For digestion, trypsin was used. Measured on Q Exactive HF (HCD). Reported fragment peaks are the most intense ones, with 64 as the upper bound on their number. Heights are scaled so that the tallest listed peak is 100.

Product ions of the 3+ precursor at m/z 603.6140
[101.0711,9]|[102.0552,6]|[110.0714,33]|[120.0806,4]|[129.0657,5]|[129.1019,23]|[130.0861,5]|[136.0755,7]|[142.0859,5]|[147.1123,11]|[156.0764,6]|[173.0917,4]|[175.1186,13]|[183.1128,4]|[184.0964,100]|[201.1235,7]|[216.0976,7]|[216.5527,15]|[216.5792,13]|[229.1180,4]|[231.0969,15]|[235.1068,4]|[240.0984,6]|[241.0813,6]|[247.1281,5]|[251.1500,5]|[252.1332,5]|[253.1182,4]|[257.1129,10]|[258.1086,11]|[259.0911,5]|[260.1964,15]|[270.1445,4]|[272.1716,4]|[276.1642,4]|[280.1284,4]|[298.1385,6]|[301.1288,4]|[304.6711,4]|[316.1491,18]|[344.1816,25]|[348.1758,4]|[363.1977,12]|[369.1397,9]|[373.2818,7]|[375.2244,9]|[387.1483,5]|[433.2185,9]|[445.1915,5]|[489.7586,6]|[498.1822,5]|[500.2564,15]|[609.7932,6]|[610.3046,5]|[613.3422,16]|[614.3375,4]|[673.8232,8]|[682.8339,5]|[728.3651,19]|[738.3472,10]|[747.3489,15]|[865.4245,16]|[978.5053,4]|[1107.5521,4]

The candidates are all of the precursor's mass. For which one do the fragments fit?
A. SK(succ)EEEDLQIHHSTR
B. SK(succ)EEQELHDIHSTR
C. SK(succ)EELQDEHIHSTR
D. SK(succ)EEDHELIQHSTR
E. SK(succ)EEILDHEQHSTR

Best fit: B

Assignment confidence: probable
Peak identities: 175.12 (y1); 276.16 (y2); 363.20 (y3); 500.26 (y4); 613.34 (y5); 728.37 (y6); 865.42 (y7); 433.22 (y7++); 978.51 (y8); 489.76 (y8++); 1107.55 (y9); 682.83 (y11++); 747.35 (y12++); 316.15 (b2); 445.19 (b3); 609.79 (y10-NH3++); 673.82 (y11-H2O++); 738.35 (y12-H2O++); 298.14 (b2-H2O); 369.14 (int(EEQ-H2O)); 387.15 (int(EEQ)); 101.07 (Imm-Q); 102.06 (Imm-E); 110.07 (Imm-H)